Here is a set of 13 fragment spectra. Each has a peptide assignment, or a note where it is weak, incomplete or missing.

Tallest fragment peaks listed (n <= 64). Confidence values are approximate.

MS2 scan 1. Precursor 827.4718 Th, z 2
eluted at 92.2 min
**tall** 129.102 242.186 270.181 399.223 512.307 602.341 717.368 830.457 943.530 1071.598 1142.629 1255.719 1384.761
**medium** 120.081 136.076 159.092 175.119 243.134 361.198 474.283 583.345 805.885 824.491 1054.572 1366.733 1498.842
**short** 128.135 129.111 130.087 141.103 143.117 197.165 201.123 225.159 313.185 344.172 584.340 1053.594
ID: [Carbamidomethyl]-VLELAQLLDQIWR (more likely than not, 65%)
Neutral mass: 1652.929 Da
Annotated peaks:
* 175.119 = y1
* 361.198 = y2
* 474.283 = y3
* 602.341 = y4
* 717.368 = y5
* 830.457 = y6
* 943.530 = y7
* 1071.598 = y8
* 1142.629 = y9
* 1255.719 = y10
* 1384.761 = y11
* 270.181 = b2
* 399.223 = b3
* 512.307 = b4
* 583.345 = b5
* 824.491 = b7
* 344.172 = y2-NH3
* 1053.594 = y8-H2O
* 1054.572 = y8-NH3
* 1366.733 = y11-H2O
* 129.102 = a1
* 242.186 = a2
* 243.134 = int. LE
* 313.185 = int. LAQ
* 159.092 = W immonium

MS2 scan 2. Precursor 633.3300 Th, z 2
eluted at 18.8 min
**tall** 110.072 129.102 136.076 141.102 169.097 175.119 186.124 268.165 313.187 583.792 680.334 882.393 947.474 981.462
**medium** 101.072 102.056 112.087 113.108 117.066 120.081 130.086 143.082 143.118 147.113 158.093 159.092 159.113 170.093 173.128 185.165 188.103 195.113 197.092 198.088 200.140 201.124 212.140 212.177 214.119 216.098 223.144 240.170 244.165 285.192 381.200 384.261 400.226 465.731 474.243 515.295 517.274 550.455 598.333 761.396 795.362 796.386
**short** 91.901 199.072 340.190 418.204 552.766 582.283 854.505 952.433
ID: VK[Carbamidomethyl]VSDYVQDR (more likely than not, 65%) or [Carbamidomethyl]-VKVSDYVQDR (less likely, 10%)
These differ only in where the modification sits.
Neutral mass: 1264.645 Da
Annotated peaks (best match):
* 175.119 = y1
* 418.204 = y3
* 517.274 = y4
* 680.334 = y5
* 795.362 = y6
* 882.393 = y7
* 981.462 = y8
* 583.792 = y9(2+)
* 285.192 = b2
* 384.261 = b3
* 158.093 = y1-NH3
* 268.165 = b2-NH3
* 101.072 = Q immonium
* 112.087 = R-NH3 immonium
* 136.076 = Y immonium

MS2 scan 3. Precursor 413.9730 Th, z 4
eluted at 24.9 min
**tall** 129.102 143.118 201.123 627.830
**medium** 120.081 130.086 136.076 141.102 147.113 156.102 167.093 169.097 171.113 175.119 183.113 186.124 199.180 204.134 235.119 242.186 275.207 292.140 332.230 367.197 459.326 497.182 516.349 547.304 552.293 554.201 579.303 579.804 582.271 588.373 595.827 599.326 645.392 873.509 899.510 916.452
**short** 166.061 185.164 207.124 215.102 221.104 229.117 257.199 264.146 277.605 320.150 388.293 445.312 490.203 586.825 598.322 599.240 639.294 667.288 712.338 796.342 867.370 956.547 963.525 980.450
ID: AVDIPHM[Oxidation]D[Carbamidomethyl]IEALKK (less likely, 20%) or AVDIPH[Carbamidomethyl]M[Oxidation]DIEALKK (less likely, 20%) or AVDIPHM[Oxidation]DIEALK[Carbamidomethyl]K (less likely, 15%) or AVDIPHM[Oxidation]DIE[Carbamidomethyl]ALKK (less likely, 15%)
These differ only in where the modification sits.
Neutral mass: 1651.863 Da
Annotated peaks (best match):
* 147.113 = y1
* 275.207 = y2
* 388.293 = y3
* 459.326 = y4
* 588.373 = y5
* 873.509 = y7
* 579.303 = y9(2+)
* 627.830 = y10(2+)
* 171.113 = b2
* 129.102 = y1-H2O
* 130.086 = y1-NH3
* 257.199 = y2-H2O
* 956.547 = y8-CH4SO
* 547.304 = y9-CH4SO(2+)
* 595.827 = y10-CH4SO(2+)
* 143.118 = a2
* 554.201 = int. PHM[Oxidation]D[Carbamidomethyl]
* 667.288 = int. PHM[Oxidation]D[Carbamidomethyl]I
* 579.804 = y9(2+) M+1

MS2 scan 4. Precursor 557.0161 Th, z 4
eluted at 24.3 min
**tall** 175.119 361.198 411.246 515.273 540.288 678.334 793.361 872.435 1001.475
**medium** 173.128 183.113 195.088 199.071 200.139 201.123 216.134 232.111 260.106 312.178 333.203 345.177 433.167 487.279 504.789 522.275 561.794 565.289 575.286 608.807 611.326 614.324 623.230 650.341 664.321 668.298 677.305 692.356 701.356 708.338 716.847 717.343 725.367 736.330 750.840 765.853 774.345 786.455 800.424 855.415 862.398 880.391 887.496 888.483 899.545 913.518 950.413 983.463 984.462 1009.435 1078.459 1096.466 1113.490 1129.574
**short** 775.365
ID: [Carbamidomethyl]-RFPGYDSESKEFNAEVHR (more likely than not, 65%)
Neutral mass: 2224.035 Da
Annotated peaks:
* 175.119 = y1
* 312.178 = y2
* 411.246 = y3
* 540.288 = y4
* 611.326 = y5
* 725.367 = y6
* 872.435 = y7
* 1001.475 = y8
* 1129.574 = y9
* 565.289 = y9(2+)
* 608.807 = y10(2+)
* 716.847 = y12(2+)
* 361.198 = b2
* 515.273 = b4
* 678.334 = b5
* 793.361 = b6
* 880.391 = b7
* 1009.435 = b8
* 1096.466 = b9
* 677.305 = b11(2+)
* 750.840 = b12(2+)
* 522.275 = y4-H2O
* 708.338 = y6-NH3
* 855.415 = y7-NH3
* 983.463 = y8-H2O
* 664.321 = y11-H2O(2+)
* 1078.459 = b9-H2O
* 668.298 = b11-H2O(2+)
* 333.203 = a2
* 487.279 = a4
* 650.341 = a5
* 216.134 = int. SK
* 345.177 = int. ESK
* 717.343 = y12(2+) M+1

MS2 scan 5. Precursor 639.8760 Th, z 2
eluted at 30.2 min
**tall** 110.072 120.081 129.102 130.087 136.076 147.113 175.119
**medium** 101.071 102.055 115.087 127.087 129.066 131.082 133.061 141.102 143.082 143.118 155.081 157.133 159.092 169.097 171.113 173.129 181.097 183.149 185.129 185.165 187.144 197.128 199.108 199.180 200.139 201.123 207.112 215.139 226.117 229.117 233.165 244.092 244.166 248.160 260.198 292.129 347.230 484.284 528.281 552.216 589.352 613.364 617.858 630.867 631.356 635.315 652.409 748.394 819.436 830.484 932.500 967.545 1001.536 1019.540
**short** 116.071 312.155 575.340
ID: TPLH[Carbamidomethyl]EIALSIK (about even, 40%) or TPLHE[Carbamidomethyl]IALSIK (less likely, 35%)
These differ only in where the modification sits.
Neutral mass: 1277.737 Da
Annotated peaks (best match):
* 147.113 = y1
* 260.198 = y2
* 347.230 = y3
* 967.545 = y8
* 484.284 = y8(2+)
* 589.352 = y10(2+)
* 199.108 = b2
* 635.315 = b5
* 748.394 = b6
* 819.436 = b7
* 1019.540 = b9
* 129.102 = y1-H2O
* 130.087 = y1-NH3
* 181.097 = b2-H2O
* 1001.536 = b9-H2O
* 171.113 = a2
* 630.867 = precursor-H2O(2+)
* 631.356 = precursor-NH3(2+)
* 102.055 = E immonium
* 110.072 = H immonium

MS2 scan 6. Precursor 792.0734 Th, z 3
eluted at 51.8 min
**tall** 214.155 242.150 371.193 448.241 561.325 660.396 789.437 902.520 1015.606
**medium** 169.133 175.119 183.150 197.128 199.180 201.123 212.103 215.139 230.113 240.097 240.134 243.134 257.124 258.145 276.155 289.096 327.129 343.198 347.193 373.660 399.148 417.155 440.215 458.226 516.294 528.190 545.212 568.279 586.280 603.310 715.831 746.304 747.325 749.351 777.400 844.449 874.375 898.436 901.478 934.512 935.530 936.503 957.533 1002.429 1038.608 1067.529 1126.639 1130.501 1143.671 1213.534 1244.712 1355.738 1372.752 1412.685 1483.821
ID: [Carbamidomethyl]-ALESQC[Carbamidomethyl]QQQTQLIEVLTAEK (more likely than not, 70%)
Neutral mass: 2373.198 Da
Annotated peaks:
* 276.155 = y2
* 347.193 = y3
* 448.241 = y4
* 561.325 = y5
* 660.396 = y6
* 789.437 = y7
* 902.520 = y8
* 1015.606 = y9
* 1143.671 = y10
* 1244.712 = y11
* 242.150 = b2
* 371.193 = b3
* 458.226 = b4
* 586.280 = b5
* 874.375 = b7
* 1002.429 = b8
* 1130.501 = b9
* 258.145 = y2-H2O
* 1126.639 = y10-NH3
* 1355.738 = y12-NH3
* 440.215 = b4-H2O
* 568.279 = b5-H2O
* 1213.534 = b10-H2O
* 214.155 = a2
* 343.198 = a3
* 197.128 = int. LT-H2O
* 212.103 = int. QT-H2O
* 215.139 = int. LT
* 230.113 = int. QT
* 243.134 = int. LE
* 257.124 = int. QQ
* 289.096 = int. QC[Carbamidomethyl]
* 417.155 = int. QC[Carbamidomethyl]Q
* 545.212 = int. QC[Carbamidomethyl]QQ

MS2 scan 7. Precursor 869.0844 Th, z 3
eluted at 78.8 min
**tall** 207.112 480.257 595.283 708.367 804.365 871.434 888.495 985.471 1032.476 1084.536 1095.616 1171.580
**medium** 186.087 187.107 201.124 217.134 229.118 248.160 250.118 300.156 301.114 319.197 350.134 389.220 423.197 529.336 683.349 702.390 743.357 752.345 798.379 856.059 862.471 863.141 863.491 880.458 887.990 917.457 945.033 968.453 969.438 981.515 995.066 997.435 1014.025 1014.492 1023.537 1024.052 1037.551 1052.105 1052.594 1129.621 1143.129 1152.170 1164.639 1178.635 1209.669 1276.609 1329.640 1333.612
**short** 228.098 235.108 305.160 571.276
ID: SFDFIH[Carbamidomethyl]LDPFGTSVNYLDSAFR (more likely than not, 70%)
Neutral mass: 2604.231 Da
Annotated peaks:
* 480.257 = y4
* 595.283 = y5
* 708.367 = y6
* 871.434 = y7
* 985.471 = y8
* 1084.536 = y9
* 1171.580 = y10
* 1329.640 = y12
* 235.108 = b2
* 350.134 = b3
* 804.365 = b6
* 917.457 = b7
* 1032.476 = b8
* 1276.609 = b10
* 1333.612 = b11
* 305.160 = y2-NH3
* 968.453 = y8-NH3
* 752.345 = b13-H2O(2+)
* 207.112 = a2
* 187.107 = int. SV
* 201.124 = int. LD-CO
* 229.118 = int. LD
* 423.197 = int. H[Carbamidomethyl]LD

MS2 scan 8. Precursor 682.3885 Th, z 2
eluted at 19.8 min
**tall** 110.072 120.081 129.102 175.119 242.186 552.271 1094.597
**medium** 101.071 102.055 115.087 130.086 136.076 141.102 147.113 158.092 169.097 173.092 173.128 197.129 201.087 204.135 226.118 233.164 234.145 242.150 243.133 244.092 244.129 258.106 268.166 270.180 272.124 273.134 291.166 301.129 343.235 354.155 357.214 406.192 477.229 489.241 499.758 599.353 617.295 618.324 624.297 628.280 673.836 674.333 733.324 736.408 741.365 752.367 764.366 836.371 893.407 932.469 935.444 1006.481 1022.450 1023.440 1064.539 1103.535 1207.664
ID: [Carbamidomethyl]-VLSGTIHAGQPVK (more likely than not, 75%)
Neutral mass: 1362.762 Da
Annotated peaks:
* 147.113 = y1
* 343.235 = y3
* 599.353 = y6
* 736.408 = y7
* 1094.597 = y11
* 1207.664 = y12
* 270.180 = b2
* 357.214 = b3
* 130.086 = y1-NH3
* 129.102 = a1
* 242.186 = a2
* 101.071 = Q immonium
* 110.072 = H immonium

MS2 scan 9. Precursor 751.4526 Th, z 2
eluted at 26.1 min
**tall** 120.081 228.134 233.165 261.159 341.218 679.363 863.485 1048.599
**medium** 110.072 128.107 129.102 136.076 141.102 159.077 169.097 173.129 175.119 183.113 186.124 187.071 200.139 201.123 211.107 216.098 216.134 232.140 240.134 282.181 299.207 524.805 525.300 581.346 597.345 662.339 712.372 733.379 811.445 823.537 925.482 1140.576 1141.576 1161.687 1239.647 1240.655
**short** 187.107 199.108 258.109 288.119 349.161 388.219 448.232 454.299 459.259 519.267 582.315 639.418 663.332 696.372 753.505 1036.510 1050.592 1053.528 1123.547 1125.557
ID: LNILK[Carbamidomethyl]LAPGGHVGR (highly likely, 90%)
Mods: carbamidomethylation on K5 | Chemical formula: C67H116N22O17 | Neutral mass: 1500.891 Da
Annotated peaks:
* 175.119 = y1
* 232.140 = y2
* 582.315 = y6
* 679.363 = y7
* 863.485 = y9
* 1048.599 = y10
* 524.805 = y10(2+)
* 1161.687 = y11
* 581.346 = y11(2+)
* 228.134 = b2
* 341.218 = b3
* 454.299 = b4
* 639.418 = b5
* 823.537 = b7
* 662.339 = y7-NH3
* 733.379 = y8-NH3
* 211.107 = b2-NH3
* 200.139 = a2
* 141.102 = int. AP-CO
* 169.097 = int. AP
* 282.181 = int. LAP
* 299.207 = int. LK[Carbamidomethyl]
* 349.161 = int. PGGH
* 448.232 = int. PGGHV
* 110.072 = H immonium

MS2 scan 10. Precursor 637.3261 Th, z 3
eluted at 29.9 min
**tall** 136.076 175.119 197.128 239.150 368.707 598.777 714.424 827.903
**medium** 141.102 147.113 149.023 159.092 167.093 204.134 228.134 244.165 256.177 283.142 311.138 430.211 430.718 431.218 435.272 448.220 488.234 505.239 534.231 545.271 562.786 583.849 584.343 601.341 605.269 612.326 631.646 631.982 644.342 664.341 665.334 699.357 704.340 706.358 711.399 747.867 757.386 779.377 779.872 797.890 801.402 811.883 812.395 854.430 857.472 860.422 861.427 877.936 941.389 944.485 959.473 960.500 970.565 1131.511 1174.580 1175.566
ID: VRPC[Carbamidomethyl]VVYGGADIGQQIR and a sodium ion in place of a proton (+21.982 Da), position not fixed by the fragments (highly likely, 90%)
Neutral mass: 1908.956 Da
Annotated peaks:
* 175.119 = y1
* 601.341 = y5
* 714.424 = y6
* 699.357 = y13(2+)
* 779.377 = y14(2+)
* 827.903 = y15(2+)
* 256.177 = b2
* 612.326 = b5
* 711.399 = b6
* 598.777 = b11(2+)
* 747.867 = b14(2+)
* 811.883 = b15(2+)
* 239.150 = b2-NH3
* 631.646 = precursor-NH3(3+)
* 136.076 = Y immonium
* 631.982 = precursor-NH3(3+) M+1
* 779.872 = y14(2+) M+1

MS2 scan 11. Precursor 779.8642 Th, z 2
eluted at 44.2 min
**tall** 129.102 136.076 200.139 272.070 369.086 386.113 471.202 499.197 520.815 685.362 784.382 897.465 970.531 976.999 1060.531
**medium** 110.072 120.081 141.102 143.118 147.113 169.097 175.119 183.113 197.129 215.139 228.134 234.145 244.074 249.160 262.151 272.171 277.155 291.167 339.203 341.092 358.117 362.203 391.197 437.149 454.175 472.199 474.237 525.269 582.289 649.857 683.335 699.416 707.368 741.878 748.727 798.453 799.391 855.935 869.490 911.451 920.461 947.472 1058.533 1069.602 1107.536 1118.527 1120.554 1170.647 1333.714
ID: C[Carbamidomethyl]Q[Ammonia-loss]NIYLTTGYAGSK (about even, 60%) or C[Carbamidomethyl]QN[Ammonia-loss]IYLTTGYAGSK (less likely, 15%)
These differ only in where the modification sits.
Neutral mass: 1557.714 Da
Annotated peaks (best match):
* 147.113 = y1
* 234.145 = y2
* 291.167 = y3
* 362.203 = y4
* 525.269 = y5
* 582.289 = y6
* 683.335 = y7
* 784.382 = y8
* 897.465 = y9
* 1060.531 = y10
* 272.070 = b2
* 386.113 = b3
* 499.197 = b4
* 129.102 = y1-H2O
* 369.086 = b3-NH3
* 244.074 = a2
* 358.117 = a3
* 471.202 = a4
* 391.197 = int. NIY
* 136.076 = Y immonium

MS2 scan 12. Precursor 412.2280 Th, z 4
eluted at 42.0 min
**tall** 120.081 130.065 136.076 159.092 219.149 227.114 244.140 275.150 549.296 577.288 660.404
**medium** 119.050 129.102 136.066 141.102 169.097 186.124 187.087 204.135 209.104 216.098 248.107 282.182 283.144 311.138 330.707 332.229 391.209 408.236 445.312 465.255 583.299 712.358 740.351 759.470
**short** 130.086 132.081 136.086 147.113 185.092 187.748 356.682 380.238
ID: SRFWYFVSQLK[Carbamidomethyl]K (more likely than not, 70%) or SRFWYFVSQLKK[Carbamidomethyl] (less likely, 5%)
These differ only in where the modification sits.
Neutral mass: 1644.883 Da
Annotated peaks (best match):
* 147.113 = y1
* 332.229 = y2
* 445.312 = y3
* 660.404 = y5
* 330.707 = y5(2+)
* 759.470 = y6
* 380.238 = y6(2+)
* 244.140 = b2
* 391.209 = b3
* 577.288 = b4
* 740.351 = b5
* 129.102 = y1-H2O
* 130.086 = y1-NH3
* 227.114 = b2-NH3
* 712.358 = a5
* 549.296 = precursor(3+)
* 216.098 = int. SQ
* 283.144 = int. YF-CO
* 311.138 = int. YF
* 120.081 = F immonium
* 136.076 = Y immonium
* 159.092 = W immonium

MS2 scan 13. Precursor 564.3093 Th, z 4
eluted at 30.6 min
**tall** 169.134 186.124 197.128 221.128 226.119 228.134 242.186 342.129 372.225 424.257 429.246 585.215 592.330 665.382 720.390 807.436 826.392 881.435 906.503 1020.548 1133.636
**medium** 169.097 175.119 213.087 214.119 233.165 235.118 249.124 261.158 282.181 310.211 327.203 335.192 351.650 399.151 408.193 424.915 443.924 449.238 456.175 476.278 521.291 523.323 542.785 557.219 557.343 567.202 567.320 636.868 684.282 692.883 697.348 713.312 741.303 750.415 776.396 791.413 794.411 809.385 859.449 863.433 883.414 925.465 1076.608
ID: LKPDEGGEVPVLNVSYK[Carbamidomethyl]PQK (about even, 60%) or LKPDEGGEVPVLNVSYKPQK[Carbamidomethyl] (less likely, 10%)
These differ only in where the modification sits.
Neutral mass: 2253.208 Da
Annotated peaks (best match):
* 372.225 = y3
* 557.343 = y4
* 807.436 = y6
* 906.503 = y7
* 1020.548 = y8
* 1133.636 = y9
* 567.320 = y9(2+)
* 665.382 = y11(2+)
* 443.924 = y11(3+)
* 242.186 = b2
* 697.348 = b7
* 826.392 = b8
* 925.465 = b9
* 310.211 = int. PVL
* 327.203 = int. VLN
* 342.129 = int. PDE
* 399.151 = int. PDEG
* 424.257 = int. PVLN
* 456.175 = int. PDEGG
* 523.323 = int. PVLNV
* 585.215 = int. PDEGGE

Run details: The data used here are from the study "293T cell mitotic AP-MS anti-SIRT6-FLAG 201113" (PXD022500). Sample species: Homo sapiens. Sample details: strain: HEK293T; material: cells; treatment: paclitaxel (mitotic arrest); time: mitosis; medium: DMEM with 10% fetal bovine serum; extract: anti-FLAG immunoprecipitation, in-gel digest. Peptides were generated by digestion with trypsin. Setup: Q Exactive HF, HCD.